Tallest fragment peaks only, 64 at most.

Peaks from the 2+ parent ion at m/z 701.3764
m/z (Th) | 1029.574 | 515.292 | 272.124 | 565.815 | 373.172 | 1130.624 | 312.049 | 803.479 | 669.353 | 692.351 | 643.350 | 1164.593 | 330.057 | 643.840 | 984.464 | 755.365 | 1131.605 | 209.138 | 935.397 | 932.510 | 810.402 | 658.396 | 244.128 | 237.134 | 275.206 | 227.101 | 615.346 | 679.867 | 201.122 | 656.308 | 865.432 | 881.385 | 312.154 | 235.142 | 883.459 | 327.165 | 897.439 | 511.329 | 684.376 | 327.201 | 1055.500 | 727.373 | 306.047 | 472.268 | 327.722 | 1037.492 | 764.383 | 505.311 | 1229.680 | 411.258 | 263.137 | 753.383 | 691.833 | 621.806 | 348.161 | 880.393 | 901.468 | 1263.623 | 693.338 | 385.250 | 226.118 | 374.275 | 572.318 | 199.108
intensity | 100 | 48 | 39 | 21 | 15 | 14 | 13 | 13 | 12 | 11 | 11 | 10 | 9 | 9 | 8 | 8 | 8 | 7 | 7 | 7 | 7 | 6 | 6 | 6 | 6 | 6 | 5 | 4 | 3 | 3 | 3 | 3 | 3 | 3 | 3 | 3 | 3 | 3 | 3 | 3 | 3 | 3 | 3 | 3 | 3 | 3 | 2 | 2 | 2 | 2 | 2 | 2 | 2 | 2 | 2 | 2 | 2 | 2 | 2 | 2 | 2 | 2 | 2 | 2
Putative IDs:
* (carb)-EVTPEGLQMVKK (firm, 99%)
Mods: carbamylation on the N-terminus; Elemental formula: C60H104N16O20S; Calculated mass: 1400.7334 Da; Error: +3.5 ppm; Species: Homo sapiens; Measured neutral mass: 1400.738 Da; Stretches of unproven order: G6-Q8
Interpreted peaks:
ion	m/z
y2+	275.206
y3+	374.275
y4+	505.311
y7+	803.479
y8+	932.510
y9+	1029.574
y9++	515.292
y10+	1130.624
y10++	565.815
y11+	1229.680
y11++	615.346
b2+	272.124
b3+	373.172
b8+	897.439
b8-NH3+	880.393
a2+	244.128
int TP	199.108
int VT	201.122
int PE	227.101
int PEGLQM	656.308

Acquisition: Sample origin: Homo sapiens. Sample details: material: cell lysate tryptic digest; method: 1D RP UHPLC-MS/MS, 180 min gradient. The protein sample was treated with trypsin for digestion. The fragments were produced by HCD.